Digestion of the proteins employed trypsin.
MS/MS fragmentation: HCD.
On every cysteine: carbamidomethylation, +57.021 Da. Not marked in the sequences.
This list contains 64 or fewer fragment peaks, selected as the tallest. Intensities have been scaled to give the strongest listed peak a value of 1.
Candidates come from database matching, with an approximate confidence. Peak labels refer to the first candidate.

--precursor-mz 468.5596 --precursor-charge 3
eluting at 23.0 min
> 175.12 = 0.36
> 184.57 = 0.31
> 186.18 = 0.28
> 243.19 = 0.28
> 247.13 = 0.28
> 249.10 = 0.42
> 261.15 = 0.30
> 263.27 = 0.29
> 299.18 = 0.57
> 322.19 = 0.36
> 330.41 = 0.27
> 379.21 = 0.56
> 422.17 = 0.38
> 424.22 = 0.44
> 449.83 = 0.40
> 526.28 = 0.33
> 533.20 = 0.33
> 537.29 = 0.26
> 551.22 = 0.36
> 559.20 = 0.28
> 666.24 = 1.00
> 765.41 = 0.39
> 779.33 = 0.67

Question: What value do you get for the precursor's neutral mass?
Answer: With 1.00728 as the proton mass, (m/z − 1.00728) × 3 = 1402.657 Da.

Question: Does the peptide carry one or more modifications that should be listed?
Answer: No, none to report.

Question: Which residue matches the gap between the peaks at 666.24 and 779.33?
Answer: The difference is 113.09, which corresponds to leucine or isoleucine (L/I), residue mass 113.08.

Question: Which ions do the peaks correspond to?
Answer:
ion	m/z
y3 +CDK	422.17
y4 +E	551.22
y5 +D	666.24
y6 +L	779.33
b3 +IQH	379.21
b4 +F	526.28
y4-18	533.20

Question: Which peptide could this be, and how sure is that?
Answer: IQHFVLDECDK
Chance of being right: 99%

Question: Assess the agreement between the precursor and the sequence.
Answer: The calculated m/z equals 468.5590; accordingly, the error equals +1.3 ppm.